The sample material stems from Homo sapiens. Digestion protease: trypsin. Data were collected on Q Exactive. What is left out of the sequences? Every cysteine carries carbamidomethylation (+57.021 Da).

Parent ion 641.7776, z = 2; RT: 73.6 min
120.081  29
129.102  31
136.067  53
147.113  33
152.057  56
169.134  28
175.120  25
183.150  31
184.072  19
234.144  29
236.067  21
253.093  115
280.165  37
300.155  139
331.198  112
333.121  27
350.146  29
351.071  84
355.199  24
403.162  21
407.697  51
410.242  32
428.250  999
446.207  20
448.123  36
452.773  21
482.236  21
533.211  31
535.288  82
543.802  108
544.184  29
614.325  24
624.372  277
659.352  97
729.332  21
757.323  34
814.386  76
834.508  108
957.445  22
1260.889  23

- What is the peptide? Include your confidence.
  S(ph)NS(ph)PLPVPPSK (confidence 0.99)

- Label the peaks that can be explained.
  147.113: y1, 234.144: y2, 331.198: y3, 428.250: y4, 624.372: y6, 834.508: y8, 129.102: y1-H2O, 410.242: y4-H2O, 184.072: b2-H3PO4, 351.071: b3-H3PO4, 448.123: b4-H3PO4, 757.323: b7-H3PO4